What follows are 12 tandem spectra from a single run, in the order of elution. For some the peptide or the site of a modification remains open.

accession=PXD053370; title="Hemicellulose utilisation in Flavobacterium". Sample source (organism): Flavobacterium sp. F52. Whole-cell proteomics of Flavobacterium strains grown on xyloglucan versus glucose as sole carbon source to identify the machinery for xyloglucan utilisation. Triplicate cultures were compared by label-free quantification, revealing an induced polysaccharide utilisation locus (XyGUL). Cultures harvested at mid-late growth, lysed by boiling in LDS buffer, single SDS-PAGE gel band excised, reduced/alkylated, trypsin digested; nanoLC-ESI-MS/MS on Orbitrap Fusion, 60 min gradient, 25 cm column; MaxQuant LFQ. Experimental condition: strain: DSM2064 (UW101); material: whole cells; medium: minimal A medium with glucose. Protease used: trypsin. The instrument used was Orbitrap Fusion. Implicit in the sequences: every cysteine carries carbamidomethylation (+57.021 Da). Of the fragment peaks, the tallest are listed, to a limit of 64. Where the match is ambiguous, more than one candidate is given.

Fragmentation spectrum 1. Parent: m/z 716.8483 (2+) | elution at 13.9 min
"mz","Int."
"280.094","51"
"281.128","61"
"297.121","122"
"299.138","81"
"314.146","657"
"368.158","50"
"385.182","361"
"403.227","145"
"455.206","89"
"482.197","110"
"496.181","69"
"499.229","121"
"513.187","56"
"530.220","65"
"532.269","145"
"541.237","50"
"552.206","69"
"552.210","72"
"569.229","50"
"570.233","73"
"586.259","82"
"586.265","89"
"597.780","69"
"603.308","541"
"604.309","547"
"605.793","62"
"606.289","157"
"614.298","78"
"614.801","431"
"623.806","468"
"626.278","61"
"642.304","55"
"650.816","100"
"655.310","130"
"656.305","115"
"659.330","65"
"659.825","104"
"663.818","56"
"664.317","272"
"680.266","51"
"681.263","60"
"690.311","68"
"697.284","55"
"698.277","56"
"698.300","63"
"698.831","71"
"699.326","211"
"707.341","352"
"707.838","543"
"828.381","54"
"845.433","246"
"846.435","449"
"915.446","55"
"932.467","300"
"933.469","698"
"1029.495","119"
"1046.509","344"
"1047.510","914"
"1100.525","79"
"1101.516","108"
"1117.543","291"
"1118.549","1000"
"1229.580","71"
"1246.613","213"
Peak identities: -
Top candidate: not identified
A peptide near this m/z would explain some peaks: NAQANSEIAENAAK (2+, m/z 715.84): 314.146 b3; 385.182 b4; 403.227 y4; 499.229 b5; 532.269 y5; 586.259 b6; 603.308 y6; 828.381 b8; 845.433 y8; 932.467 y9; 1046.509 y10; 1117.543 y11

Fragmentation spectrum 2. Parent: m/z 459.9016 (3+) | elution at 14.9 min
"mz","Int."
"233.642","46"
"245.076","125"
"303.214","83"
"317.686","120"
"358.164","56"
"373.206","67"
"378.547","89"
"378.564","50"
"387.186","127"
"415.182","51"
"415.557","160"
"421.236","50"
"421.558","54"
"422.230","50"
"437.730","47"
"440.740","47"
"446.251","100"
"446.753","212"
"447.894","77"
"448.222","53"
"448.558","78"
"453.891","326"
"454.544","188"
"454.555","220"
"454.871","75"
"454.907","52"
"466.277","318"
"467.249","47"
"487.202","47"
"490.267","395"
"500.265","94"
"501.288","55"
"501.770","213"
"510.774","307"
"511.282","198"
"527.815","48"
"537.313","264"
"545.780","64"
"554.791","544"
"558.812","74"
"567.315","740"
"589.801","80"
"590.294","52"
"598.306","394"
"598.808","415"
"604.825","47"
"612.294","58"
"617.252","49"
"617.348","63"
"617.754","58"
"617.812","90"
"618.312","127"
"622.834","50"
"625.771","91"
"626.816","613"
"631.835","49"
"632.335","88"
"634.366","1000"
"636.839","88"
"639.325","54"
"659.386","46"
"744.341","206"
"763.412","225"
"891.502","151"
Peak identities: -
Top candidate: no reliable match

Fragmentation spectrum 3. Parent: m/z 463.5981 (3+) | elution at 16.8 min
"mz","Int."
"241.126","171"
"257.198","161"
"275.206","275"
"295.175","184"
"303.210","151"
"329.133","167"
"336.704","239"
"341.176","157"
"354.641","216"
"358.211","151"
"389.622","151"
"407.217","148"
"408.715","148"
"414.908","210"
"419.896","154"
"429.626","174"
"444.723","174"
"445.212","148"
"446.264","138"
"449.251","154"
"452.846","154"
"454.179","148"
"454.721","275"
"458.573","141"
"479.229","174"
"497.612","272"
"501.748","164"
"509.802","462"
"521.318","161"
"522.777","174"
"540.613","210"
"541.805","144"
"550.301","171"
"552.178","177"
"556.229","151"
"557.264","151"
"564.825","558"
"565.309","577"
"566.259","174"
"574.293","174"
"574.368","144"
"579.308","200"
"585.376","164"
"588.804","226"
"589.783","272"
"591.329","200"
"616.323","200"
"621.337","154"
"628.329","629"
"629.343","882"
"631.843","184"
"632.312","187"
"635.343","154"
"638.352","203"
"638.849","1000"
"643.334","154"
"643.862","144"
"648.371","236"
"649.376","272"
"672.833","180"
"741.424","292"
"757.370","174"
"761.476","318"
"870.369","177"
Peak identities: -
Top candidate: none found

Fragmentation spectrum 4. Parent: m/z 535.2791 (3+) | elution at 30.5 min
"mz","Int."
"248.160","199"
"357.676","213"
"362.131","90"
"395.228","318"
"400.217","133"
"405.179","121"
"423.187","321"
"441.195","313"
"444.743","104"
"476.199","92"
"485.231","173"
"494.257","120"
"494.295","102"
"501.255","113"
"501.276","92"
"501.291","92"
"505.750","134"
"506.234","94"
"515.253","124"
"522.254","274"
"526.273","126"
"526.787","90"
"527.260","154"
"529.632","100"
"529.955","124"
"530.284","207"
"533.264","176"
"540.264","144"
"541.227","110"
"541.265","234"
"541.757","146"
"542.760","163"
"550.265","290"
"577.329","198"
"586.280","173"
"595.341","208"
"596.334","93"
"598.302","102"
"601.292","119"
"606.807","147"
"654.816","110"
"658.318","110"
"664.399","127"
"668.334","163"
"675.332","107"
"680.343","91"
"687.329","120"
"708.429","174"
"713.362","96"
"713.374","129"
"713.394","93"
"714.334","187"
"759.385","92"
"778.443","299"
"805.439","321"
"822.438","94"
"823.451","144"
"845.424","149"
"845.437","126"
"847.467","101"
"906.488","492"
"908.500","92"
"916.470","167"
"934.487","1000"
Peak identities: -
Top candidate: no peptide assigned

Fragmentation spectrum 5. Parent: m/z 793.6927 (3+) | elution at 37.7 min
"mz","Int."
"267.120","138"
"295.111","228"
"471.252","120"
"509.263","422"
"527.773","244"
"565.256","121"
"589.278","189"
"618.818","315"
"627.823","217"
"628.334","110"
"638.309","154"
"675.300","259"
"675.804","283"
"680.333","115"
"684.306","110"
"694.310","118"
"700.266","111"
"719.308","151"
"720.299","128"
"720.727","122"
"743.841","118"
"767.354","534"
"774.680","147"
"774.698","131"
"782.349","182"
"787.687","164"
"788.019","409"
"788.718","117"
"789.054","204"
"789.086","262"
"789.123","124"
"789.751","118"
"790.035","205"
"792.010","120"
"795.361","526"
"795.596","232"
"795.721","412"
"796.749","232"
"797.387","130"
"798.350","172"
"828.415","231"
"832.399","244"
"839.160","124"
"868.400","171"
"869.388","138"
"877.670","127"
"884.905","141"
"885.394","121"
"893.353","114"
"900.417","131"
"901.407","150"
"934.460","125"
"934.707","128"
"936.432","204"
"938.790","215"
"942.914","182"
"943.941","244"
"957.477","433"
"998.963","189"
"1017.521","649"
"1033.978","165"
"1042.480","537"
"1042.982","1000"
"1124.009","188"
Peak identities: -
Top candidate: no reliable match

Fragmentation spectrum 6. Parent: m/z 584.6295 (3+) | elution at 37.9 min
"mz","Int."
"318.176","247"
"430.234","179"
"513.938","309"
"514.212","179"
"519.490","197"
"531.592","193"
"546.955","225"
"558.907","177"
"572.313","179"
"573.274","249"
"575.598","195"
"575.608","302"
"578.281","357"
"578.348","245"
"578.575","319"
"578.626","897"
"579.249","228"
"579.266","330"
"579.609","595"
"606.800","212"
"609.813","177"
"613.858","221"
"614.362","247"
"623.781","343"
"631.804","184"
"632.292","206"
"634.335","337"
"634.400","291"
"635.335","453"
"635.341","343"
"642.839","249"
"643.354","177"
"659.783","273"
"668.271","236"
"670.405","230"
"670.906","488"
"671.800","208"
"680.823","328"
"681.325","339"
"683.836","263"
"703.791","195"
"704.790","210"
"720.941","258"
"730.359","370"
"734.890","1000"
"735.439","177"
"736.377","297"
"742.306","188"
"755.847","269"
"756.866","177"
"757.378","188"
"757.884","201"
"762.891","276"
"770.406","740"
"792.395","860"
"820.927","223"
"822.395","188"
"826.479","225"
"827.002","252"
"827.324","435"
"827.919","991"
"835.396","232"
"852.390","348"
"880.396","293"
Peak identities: -
Top candidate: unidentified

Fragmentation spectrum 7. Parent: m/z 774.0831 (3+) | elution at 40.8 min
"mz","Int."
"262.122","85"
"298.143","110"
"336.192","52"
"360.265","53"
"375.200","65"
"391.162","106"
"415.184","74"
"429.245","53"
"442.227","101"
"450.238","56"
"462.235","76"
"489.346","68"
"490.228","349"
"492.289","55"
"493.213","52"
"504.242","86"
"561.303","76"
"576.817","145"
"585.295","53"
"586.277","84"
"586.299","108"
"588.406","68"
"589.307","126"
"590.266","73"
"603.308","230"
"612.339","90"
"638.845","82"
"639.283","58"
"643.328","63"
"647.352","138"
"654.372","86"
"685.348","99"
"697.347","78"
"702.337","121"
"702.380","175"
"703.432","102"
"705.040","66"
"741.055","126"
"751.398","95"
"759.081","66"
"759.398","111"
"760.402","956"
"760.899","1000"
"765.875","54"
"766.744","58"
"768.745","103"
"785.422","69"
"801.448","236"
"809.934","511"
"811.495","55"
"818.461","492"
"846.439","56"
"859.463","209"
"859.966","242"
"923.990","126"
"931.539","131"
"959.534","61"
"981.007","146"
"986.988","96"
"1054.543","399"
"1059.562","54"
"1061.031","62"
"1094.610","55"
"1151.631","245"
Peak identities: -
Top candidate: unassigned

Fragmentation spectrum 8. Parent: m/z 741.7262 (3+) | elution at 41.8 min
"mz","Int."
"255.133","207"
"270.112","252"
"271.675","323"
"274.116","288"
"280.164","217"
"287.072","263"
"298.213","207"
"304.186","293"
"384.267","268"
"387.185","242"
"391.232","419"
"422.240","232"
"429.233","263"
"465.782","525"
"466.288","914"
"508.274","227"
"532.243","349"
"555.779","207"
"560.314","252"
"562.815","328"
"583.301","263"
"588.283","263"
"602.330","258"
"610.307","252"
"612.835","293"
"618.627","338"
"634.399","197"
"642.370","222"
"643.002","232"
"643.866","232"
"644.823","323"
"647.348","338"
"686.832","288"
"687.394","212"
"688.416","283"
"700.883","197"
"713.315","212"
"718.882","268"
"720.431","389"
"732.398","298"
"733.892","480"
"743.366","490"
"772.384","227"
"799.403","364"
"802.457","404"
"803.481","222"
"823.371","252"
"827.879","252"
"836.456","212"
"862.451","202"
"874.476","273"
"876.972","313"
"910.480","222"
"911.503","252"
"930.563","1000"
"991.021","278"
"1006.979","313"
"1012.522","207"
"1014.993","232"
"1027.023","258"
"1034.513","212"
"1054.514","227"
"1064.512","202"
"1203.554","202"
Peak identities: -
Top candidate: unassigned

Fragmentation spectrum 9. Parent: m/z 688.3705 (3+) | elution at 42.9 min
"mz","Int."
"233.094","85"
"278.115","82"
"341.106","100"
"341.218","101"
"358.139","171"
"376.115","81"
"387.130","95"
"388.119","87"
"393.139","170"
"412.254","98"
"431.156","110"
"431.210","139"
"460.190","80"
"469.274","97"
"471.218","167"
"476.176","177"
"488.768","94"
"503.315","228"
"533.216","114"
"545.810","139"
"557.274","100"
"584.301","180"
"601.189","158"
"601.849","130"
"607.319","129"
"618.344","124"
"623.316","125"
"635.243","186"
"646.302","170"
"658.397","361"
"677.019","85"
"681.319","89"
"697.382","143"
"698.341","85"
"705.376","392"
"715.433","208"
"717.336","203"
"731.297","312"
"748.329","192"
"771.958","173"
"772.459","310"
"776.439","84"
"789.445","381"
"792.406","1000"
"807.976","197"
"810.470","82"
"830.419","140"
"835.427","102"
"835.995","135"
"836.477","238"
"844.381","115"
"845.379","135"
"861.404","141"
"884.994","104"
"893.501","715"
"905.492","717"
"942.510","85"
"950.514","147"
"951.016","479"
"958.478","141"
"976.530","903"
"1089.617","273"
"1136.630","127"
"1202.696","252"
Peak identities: -
Top candidate: none found

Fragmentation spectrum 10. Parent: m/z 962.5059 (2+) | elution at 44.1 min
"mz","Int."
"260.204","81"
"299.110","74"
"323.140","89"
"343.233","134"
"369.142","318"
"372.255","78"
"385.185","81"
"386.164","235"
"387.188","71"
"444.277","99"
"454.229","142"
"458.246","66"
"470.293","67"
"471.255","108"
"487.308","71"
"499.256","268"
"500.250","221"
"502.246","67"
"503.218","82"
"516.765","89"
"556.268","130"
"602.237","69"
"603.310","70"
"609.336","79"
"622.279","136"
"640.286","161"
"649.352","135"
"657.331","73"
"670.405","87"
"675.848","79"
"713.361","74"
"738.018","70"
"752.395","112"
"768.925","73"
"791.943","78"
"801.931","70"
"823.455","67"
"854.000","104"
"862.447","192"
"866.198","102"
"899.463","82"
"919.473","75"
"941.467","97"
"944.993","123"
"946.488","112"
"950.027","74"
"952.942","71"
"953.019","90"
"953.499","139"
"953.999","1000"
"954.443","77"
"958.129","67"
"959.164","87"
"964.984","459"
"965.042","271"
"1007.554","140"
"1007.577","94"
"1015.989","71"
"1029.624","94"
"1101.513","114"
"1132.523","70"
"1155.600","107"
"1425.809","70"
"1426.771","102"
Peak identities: -
Top candidate: no confident match

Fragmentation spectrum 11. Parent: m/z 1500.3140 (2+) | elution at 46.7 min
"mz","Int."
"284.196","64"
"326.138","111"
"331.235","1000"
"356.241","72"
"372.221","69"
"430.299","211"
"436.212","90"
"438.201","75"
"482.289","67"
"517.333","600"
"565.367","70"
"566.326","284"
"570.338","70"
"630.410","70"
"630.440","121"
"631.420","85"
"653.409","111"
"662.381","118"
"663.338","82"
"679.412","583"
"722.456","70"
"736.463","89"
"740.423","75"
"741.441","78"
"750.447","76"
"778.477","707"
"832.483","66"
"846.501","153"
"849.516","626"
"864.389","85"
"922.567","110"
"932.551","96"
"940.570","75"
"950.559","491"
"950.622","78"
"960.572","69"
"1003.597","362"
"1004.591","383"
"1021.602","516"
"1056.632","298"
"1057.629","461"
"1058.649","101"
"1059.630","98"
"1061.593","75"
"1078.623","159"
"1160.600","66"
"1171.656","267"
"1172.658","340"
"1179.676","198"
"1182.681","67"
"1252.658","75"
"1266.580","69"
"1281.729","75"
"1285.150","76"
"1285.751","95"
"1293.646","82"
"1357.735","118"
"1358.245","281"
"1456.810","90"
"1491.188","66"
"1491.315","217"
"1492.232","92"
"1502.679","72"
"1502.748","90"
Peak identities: -
Top candidate: no confident match
A peptide near this m/z would explain some peaks: GNIPIAIVATAGTTDFGNIDPLSEISVLAK (2+, m/z 1499.31): 331.235 y3; 430.299 y4; 517.333 y5; 566.326 b6; 679.412 b7; 778.477 b8; 849.516 b9; 1021.602 b11; 1056.632 y10; 1078.623 b12; 1171.656 y11; 1179.676 b13

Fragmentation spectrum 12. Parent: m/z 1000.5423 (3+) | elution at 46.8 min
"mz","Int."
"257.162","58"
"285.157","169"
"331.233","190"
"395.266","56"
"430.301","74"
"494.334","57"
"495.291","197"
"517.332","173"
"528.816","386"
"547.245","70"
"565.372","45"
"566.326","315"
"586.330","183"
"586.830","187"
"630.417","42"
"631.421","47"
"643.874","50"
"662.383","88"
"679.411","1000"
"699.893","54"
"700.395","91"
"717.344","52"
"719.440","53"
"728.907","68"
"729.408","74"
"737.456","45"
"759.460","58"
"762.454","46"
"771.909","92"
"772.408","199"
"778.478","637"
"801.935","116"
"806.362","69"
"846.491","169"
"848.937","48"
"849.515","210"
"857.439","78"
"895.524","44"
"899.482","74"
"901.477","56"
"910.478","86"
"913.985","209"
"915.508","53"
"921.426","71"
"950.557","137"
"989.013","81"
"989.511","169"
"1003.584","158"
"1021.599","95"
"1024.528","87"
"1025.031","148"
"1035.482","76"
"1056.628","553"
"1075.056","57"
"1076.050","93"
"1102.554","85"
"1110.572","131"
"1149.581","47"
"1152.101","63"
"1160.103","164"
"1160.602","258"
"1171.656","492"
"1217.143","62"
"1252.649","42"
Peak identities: 586.830 y10++; 700.395 y12++ +IN; 1217.143 y21++; 1171.656 b21++
Top candidate: IILINNLNLSTNYNINADSLKWSPLR [50%]